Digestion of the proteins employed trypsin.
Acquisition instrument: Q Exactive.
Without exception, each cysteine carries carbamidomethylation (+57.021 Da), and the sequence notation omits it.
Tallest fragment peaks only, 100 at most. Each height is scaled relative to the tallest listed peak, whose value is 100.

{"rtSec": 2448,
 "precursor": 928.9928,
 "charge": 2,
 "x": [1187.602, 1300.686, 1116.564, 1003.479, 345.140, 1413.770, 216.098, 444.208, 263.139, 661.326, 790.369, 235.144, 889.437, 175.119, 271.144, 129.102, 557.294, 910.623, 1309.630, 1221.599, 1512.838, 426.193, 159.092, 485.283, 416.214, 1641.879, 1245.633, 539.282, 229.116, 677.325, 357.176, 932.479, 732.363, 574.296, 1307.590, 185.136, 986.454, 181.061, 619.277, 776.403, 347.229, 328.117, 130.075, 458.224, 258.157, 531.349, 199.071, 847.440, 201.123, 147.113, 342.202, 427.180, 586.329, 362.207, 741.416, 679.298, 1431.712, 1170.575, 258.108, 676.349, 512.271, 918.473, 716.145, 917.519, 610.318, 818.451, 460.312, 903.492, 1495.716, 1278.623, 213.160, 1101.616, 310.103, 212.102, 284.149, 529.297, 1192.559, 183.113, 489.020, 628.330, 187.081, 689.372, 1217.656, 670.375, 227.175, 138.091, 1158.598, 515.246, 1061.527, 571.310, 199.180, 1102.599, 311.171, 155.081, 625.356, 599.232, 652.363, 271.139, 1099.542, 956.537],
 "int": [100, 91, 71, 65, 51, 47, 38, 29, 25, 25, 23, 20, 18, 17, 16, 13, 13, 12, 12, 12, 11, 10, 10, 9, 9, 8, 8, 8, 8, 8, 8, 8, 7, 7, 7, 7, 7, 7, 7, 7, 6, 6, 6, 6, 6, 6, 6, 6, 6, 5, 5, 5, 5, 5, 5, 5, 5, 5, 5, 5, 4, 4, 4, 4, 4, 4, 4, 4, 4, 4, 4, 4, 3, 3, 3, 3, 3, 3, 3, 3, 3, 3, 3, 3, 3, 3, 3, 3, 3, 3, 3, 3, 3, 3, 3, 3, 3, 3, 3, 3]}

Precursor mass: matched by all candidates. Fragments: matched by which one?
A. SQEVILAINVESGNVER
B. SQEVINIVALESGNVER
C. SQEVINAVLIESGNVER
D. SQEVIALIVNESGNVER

A fits best. A count of matched b and y ions gives 18 for A, 12 for B, 12 for C and 16 for D.

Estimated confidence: firm, 99%
Interpreted peaks: [(1187.602, "y_11"), (1300.686, "y_12"), (1116.564, "y_10"), (1003.479, "y_9"), (345.140, "b_3"), (1413.770, "y_13"), (216.098, "b_2"), (444.208, "b_4"), (661.326, "y_6"), (790.369, "y_7"), (889.437, "y_8"), (175.119, "y_1"), (557.294, "b_5"), (1512.838, "y_14"), (416.214, "a_4"), (1641.879, "y_15"), (539.282, "b_5-H2O"), (229.116, "internal EV"), (357.176, "internal QEV"), (574.296, "y_5"), (986.454, "y_9-NH3"), (328.117, "b_3-NH3"), (199.071, "b_2-NH3"), (201.123, "internal EV-CO"), (342.202, "internal EVI"), (427.180, "b_4-NH3"), (741.416, "b_7"), (1170.575, "y_11-NH3"), (258.108, "internal QE"), (213.160, "internal VI"), (529.297, "a_5"), (670.375, "b_6"), (227.175, "internal IL"), (199.180, "internal IL-CO"), (652.363, "b_6-H2O"), (271.139, "internal GNV"), (1099.542, "y_10-NH3")]